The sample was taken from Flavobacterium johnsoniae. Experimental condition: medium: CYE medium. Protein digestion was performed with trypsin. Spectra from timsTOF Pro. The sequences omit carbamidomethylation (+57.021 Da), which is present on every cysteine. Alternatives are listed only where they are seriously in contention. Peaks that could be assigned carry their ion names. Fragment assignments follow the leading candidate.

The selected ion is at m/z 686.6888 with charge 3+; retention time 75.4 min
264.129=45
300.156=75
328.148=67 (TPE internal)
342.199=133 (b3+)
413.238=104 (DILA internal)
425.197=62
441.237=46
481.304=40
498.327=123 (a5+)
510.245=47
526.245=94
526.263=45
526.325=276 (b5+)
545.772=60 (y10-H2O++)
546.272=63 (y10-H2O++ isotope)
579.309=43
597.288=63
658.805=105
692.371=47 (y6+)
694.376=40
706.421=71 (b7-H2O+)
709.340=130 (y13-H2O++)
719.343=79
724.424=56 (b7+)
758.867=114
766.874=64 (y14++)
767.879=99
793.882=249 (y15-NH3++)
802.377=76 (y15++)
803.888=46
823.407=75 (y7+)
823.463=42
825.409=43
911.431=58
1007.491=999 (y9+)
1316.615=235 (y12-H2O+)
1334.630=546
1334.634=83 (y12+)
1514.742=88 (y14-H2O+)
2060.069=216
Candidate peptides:
- IDILAPTPETPSMTMALEK 0.90
Modifications: none
Molecular formula: C90H152N20O30S2
Theoretical neutral mass: 2057.0425 Da
Precursor error: +1.0 ppm
Explained intensity: 61%
Backbone bonds with an ion: 7 of 18
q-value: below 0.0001
Order taken from the database: I1-I3, P6-T7, P8-T10, P11-S12, T14-K19